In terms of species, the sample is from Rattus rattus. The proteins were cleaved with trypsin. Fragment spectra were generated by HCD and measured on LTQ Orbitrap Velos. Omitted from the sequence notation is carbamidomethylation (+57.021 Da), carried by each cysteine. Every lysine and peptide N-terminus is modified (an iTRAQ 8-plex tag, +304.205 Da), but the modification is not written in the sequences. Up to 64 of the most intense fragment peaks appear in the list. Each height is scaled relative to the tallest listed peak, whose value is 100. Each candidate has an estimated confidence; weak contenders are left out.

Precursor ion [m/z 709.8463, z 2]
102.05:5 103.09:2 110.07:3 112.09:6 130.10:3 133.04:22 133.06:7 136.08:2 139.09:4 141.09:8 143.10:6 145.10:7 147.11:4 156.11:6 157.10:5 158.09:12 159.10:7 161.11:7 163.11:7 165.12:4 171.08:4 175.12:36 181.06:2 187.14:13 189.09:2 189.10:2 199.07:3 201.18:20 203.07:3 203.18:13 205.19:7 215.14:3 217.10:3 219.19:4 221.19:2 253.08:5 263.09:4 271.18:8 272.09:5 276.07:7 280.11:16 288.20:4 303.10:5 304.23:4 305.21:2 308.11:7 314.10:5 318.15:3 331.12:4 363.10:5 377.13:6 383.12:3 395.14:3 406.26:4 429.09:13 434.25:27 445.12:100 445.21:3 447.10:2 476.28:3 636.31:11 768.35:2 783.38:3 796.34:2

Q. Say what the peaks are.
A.
| m/z | ion |
|---|---|
| 175.12 | y1 +R |
| 288.20 | y2 +I |
| 476.28 | y4 +ST |
| 783.38 | y6 +CF |
| 434.25 | b1 +E |
| 636.31 | b3 +SD |
| 796.34 | b4 +C |
| 158.09 | y1-NH3 |
| 271.18 | y2-NH3 |
| 406.26 | a1 |
| 768.35 | a4 |
| 363.10 | int(SDC) |
| 377.13 | int(CFS-H2O) |
| 395.14 | int(CFS) |
| 102.05 | immonium E |
| 112.09 | immonium R-NH3 |
| 133.04 | immonium C(cam) |
| 305.21 | tag ion |

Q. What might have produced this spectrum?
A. ESDCFSTIR
ID confidence: 99%

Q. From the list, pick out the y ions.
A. y1, y2, y4 and y6.

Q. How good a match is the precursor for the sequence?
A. The error is -2.4 ppm relative to the theoretical m/z of 709.8480.

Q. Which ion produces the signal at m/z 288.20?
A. That peak, m/z 288.20, is y2: the last 2 residues (IR), charge 1+.

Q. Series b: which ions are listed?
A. b1, b3 and b4.